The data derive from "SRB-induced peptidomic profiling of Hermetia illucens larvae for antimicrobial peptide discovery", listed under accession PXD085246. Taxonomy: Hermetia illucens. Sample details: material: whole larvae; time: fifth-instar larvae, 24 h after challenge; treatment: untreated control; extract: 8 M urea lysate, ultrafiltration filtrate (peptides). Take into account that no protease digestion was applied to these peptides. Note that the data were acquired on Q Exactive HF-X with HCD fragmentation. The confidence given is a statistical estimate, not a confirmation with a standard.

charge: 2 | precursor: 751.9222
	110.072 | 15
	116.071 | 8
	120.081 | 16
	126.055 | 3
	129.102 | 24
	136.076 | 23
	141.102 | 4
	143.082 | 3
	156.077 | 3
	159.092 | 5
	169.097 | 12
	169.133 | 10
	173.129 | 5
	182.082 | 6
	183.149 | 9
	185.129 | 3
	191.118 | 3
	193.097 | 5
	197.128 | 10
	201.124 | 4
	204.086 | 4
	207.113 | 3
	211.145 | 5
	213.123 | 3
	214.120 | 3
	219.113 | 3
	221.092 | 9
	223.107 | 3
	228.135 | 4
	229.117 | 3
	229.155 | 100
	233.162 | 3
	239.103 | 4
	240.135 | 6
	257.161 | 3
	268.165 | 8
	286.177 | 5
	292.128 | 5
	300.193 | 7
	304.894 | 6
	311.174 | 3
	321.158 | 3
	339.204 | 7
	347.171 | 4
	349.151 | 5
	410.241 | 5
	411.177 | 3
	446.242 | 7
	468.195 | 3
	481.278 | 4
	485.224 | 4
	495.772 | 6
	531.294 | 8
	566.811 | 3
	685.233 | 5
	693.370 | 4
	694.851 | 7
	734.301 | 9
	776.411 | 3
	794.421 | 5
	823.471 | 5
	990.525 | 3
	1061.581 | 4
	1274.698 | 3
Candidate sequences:
  AFQKFATPVAAAAPI (secure)
Modified residues: none; Elemental formula: C72H111N17O18; Monoisotopic mass: 1501.8293 Da; Explained intensity: 46%; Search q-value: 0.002; Protein match: Calphotin-like (HERILL_LOCUS5707, A0A7R8UL47); Residues the ladder does not order: A1-F2, K4-A6, P14-I15
Fragment annotation: [(120.081, "imm F"), (191.118, "a2"), (211.145, "y2-18"), (214.120, "AAA internal"), (219.113, "b2"), (229.155, "y2"), (240.135, "AAP internal"), (268.165, "PVA internal"), (300.193, "y3"), (311.174, "AAAP internal"), (339.204, "PVAA internal"), (347.171, "b3"), (410.241, "PVAAA internal"), (446.242, "b8(2+)"), (481.278, "PVAAAA internal"), (495.772, "b9(2+)"), (531.294, "b10(2+)"), (566.811, "b11(2+)"), (693.370, "b6"), (776.411, "b7-18"), (794.421, "b7"), (1061.581, "b10"), (1274.698, "b13")]